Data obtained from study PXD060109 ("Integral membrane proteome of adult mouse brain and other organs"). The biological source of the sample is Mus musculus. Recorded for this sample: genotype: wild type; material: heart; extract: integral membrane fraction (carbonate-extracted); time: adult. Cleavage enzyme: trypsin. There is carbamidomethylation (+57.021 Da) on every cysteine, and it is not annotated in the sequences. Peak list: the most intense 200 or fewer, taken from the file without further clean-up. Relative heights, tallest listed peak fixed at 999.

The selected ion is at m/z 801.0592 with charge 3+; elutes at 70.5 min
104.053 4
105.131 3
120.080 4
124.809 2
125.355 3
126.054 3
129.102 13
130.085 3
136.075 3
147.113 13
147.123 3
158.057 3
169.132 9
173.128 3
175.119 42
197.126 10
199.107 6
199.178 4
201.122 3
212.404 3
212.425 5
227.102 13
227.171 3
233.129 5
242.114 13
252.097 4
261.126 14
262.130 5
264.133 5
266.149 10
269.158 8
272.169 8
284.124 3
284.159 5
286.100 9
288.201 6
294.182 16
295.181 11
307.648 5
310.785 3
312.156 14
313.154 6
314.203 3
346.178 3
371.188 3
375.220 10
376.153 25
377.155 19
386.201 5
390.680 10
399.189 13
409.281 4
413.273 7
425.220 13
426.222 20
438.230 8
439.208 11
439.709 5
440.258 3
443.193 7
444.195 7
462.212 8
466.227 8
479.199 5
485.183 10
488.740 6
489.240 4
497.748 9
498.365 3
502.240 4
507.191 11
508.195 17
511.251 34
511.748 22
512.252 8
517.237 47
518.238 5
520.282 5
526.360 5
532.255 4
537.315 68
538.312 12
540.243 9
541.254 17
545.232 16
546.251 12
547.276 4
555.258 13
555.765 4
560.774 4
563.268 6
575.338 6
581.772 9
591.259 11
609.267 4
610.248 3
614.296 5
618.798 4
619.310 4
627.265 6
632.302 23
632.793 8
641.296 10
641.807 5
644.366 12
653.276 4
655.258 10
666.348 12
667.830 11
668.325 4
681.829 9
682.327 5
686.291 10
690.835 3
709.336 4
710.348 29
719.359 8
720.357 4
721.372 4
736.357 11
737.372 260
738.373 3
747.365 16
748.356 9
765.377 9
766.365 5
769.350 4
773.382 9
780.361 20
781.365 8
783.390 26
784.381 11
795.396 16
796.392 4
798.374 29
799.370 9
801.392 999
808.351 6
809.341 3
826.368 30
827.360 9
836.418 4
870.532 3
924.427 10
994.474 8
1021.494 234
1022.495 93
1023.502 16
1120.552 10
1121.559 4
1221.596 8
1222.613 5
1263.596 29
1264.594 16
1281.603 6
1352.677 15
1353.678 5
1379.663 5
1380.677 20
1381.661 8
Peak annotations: 169.132 PV-CO internal; 173.128 TV-CO internal; 175.119 y1; 197.126 PV internal; 199.107 PE-CO internal; 201.122 TV internal; 227.102 PE internal; 266.149 APP internal; 269.158 y5²⁺; 272.169 y2; 284.159 SPV internal; 307.648 b6²⁺; 312.156 PVS(fo) internal; 390.680 b8-H2O²⁺; 399.189 SPVS(fo) internal; 439.208 b9-H2O²⁺; 439.709 b9-H2O²⁺+i; 440.258 y4; 485.183 PEEE internal; 488.740 b10-H2O²⁺; 489.240 a5; 497.748 b10²⁺; 502.240 y9-H2O²⁺; 511.251 y9²⁺; 511.748 y9²⁺+i; 512.252 y9²⁺+2i; 517.237 b5; 518.238 b5+i; 520.282 y5-NH3; 537.315 y5; 546.251 b11-H2O²⁺; 555.258 b11²⁺; 555.765 b11²⁺+i; 560.774 y10²⁺; 581.772 b12-H2O²⁺; 614.296 b6; 632.302 b13-H2O²⁺; 632.793 b13-NH3²⁺; 641.296 b13²⁺; 666.348 y6; 681.829 b14-H2O²⁺; 682.327 b14-H2O²⁺+i; 690.835 b14²⁺; 780.361 b8-H2O; 781.365 b8-H2O+i; 795.396 y7; 796.392 y7+i; 798.374 b8; 799.370 b8+i; 924.427 y8; 994.474 b10; 1021.494 y9; 1022.495 y9+i; 1023.502 y9+2i; 1120.552 y10; 1121.559 y10+i; 1221.596 y11; 1263.596 b13-H2O; 1264.594 b13-H2O+i; 1281.603 b13; 1352.677 a14; 1353.678 a14+i; 1380.677 b14
Best candidate: RSDSAPPSPVS(fo)ATVPEEEPPAPR, 0.50; alternatively RSDSAPPS(fo)PVSATVPEEEPPAPR, 0.35; alternatively none of these, 0.15
The doubt is over which residue is modified.
Neutral mass: 2400.156 Da